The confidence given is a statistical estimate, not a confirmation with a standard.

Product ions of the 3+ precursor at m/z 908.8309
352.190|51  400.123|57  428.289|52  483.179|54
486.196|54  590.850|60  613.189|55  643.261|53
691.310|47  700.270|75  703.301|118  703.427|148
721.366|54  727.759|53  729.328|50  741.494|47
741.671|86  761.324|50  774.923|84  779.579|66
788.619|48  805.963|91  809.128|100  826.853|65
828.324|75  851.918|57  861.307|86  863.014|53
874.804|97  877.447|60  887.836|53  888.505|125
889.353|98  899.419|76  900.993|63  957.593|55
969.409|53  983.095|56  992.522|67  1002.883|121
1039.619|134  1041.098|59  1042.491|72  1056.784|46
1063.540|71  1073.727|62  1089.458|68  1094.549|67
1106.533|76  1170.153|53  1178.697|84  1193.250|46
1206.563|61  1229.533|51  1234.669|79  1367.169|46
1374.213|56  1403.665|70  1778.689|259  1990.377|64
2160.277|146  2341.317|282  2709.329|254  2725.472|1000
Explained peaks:
428.289	y(4)
483.179	b(5)-NH3
703.427	y(13)(2+)
877.447	b(16)-H2O(2+)
983.095	y(18)(2+)
1039.619	y(19)(2+)
1170.153	y(21)(2+)
1178.697	y(11)
1234.669	y(22)(2+)
Assignment: NAAENM(+15.99)LEILGFKVPQAQPTKPALK
P(correct): 90%
PTMs: oxidation on M6
Chemical formula: C122H202N32O36S
Precursor mass error: +1.0 ppm
Matched intensity: 12%
Cleavages seen: 7 of 24
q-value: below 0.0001
Neutral mass: 2723.471 Da
Residues the ladder does not order: N1-A3, N5-M6, E8-F12, K13-V14, P15-K21, P22-K25

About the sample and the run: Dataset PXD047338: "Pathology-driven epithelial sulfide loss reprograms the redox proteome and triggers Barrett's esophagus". Organism: Homo sapiens. Conditions of this sample: material: esophageal biopsy. Proteolytic enzyme: trypsin. MS instrument: timsTOF Pro 2.